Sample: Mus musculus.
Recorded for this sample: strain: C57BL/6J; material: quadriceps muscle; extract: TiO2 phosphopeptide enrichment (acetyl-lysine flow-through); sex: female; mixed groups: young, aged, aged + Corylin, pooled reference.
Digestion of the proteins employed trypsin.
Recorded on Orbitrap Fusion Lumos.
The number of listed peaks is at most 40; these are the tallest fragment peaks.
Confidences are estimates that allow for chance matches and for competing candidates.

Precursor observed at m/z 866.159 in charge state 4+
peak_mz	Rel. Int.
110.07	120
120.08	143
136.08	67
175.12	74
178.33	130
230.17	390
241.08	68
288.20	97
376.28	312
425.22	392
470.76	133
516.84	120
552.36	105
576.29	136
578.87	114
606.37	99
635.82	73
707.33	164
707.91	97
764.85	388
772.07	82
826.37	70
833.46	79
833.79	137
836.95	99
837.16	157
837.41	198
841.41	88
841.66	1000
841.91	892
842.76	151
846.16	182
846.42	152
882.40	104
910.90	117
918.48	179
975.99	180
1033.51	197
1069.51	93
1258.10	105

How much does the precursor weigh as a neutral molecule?
Applying (m/z − 1.00728) × 4 yields 3460.607 Da.

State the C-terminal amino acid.
That is lysine (K).

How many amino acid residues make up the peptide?
The peptide is 25 residues long.

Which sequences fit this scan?
(+229.16)-FRGSGDTSNFDDYEEEEIRVS(+79.97)ITEK(+229.16) 95%

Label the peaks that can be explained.
y1 376.28 | y3 606.37 | b6 2+ 425.22 | b9 2+ 576.29 | b11 2+ 707.33 | b12 2+ 764.85 | b14 2+ 910.90 | b19 3+ 826.37 | y8-H3PO4 2+ 578.87 | y10-H3PO4 2+ 707.91 | y12-H3PO4 2+ 836.95 | y13-H3PO4 2+ 918.48 | y14-H3PO4 2+ 975.99 | y15-H3PO4 2+ 1033.51 | y19-H3PO4 2+ 1258.10 | precursor-H3PO4 4+ 841.66 | Imm-F 120.08 | Imm-Y 136.08 | whole tag 230.17 | precursor-H3PO4 4+ M+1 841.91

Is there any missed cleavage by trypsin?
Cleavage did not occur after R2 and R19; the total is 2.

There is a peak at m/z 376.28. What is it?
m/z 376.28 is identified as y1, representing the last residue (K), charge 1+.

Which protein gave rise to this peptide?
cAMP-dependent protein kinase catalytic subunit beta (Prkacb, P68181), residues 319 to 343.

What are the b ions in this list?
b6, b9, b11, b12, b14 and b19.